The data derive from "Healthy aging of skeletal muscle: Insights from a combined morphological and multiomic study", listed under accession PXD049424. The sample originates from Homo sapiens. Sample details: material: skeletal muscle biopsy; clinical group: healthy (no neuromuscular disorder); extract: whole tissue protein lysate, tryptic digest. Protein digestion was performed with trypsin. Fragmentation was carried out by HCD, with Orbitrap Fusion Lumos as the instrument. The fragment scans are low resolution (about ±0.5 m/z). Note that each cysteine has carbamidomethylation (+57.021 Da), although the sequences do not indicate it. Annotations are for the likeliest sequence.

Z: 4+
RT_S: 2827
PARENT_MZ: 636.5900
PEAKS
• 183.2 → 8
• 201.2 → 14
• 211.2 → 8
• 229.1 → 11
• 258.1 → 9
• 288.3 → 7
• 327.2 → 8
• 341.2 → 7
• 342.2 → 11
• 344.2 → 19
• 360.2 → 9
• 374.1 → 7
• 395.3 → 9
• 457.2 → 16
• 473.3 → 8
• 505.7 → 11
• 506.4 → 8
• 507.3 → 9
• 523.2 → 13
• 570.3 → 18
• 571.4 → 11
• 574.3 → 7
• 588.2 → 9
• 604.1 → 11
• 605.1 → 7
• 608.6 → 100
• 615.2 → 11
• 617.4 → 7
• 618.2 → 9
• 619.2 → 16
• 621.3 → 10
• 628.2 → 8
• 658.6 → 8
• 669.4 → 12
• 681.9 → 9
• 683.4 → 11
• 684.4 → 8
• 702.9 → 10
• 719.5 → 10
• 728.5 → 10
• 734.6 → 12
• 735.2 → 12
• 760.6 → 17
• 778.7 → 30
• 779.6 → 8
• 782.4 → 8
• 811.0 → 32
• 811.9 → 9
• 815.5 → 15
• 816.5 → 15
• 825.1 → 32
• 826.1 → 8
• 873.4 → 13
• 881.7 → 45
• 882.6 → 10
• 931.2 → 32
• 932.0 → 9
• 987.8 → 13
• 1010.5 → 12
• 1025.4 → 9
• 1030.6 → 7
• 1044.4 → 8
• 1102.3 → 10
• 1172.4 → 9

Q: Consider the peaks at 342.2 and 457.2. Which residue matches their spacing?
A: A gap of 115.0 fits aspartate (D), residue mass 115.0.

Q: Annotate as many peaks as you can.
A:
- y6, 617.4
- y8, 816.5
- y9, 873.4
- y10, 1010.5
- y11 2+, 574.3
- y13 2+, 702.9
- y14 2+, 760.6
- y14 3+, 507.3
- y15 2+, 825.1
- y16 2+, 881.7
- y16 3+, 588.2
- y17 2+, 931.2
- y17 3+, 621.3
- y18 2+, 987.8
- y19 2+, 1044.4
- y21 3+, 778.7
- y22 3+, 811.0
- b2, 211.2
- b3, 342.2
- b4, 457.2
- b5, 570.3
- b6, 683.4
- b7, 782.4
- y2-NH3, 258.1
- a2, 183.2

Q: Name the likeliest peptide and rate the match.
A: LPMDLLVLEDEKHHGAQSAALQK (secure)

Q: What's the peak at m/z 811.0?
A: mz=811.0; ion=y22 3+; description=the last 22 residues (PMDLLVLEDEKHHGAQSAALQK), charge 3+

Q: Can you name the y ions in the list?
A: y6, y8, y9, y10, y11, y13, y14, y15, y16, y17, y18, y19, y21 and y22.

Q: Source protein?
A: Ankyrin repeat domain-containing protein 2 (ANKRD2, Q9GZV1), residues 66 to 88.